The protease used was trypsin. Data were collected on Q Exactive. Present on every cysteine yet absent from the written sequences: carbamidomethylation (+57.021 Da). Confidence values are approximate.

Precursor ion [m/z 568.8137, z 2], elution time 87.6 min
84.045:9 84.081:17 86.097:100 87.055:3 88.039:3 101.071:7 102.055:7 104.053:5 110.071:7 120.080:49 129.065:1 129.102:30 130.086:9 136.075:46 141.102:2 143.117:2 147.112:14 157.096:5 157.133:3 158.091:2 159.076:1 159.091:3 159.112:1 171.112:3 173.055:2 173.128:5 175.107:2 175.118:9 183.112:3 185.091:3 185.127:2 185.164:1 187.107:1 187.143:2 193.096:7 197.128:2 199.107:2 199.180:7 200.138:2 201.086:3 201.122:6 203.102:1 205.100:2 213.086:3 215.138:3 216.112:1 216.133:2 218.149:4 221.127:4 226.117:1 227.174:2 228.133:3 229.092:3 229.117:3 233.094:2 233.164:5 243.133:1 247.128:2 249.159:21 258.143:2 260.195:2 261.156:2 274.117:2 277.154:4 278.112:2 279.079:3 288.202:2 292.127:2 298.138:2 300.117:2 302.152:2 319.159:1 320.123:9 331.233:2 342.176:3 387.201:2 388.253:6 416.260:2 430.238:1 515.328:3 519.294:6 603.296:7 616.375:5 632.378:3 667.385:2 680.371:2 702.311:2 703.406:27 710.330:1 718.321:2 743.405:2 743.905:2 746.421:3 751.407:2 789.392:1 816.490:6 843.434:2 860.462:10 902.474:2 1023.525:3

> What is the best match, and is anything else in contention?
LYNNLMGLAK
Certainty: 90%

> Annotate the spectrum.
y1: 147.11
y2: 218.15
y3: 331.23
y4: 388.25
y5: 519.29
y6: 632.38
y7: 746.42
y8: 860.46
y9: 1023.53
b2: 277.15
y1-H2O: 129.10
y1-NH3: 130.09
y2-H2O: 200.14
y2-NH3: 201.12
y8-NH3: 843.43
a2: 249.16
int(GL-CO): 143.12
int(LA-CO): 157.13
int(GL): 171.11
int(LA): 185.13
int(NL): 228.13
int(NN): 229.09
int(YN): 278.11
int(LMG): 302.15
int(NNL): 342.18
immonium K-NH3: 84.08
immonium L/I: 86.10
immonium N: 87.06
immonium M: 104.05
immonium Y: 136.08

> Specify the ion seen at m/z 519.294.
Assignment for m/z 519.294: y5, i.e. the last 5 residues (MGLAK), charge 1+.

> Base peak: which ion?
m/z 86.097 is assigned as immonium L/I, that is, the immonium ion of leucine or isoleucine.

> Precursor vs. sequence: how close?
The calculated m/z equals 568.8103; accordingly, the error equals +6.0 ppm.

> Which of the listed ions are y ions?
y1, y2, y3, y4, y5, y6, y7, y8 and y9.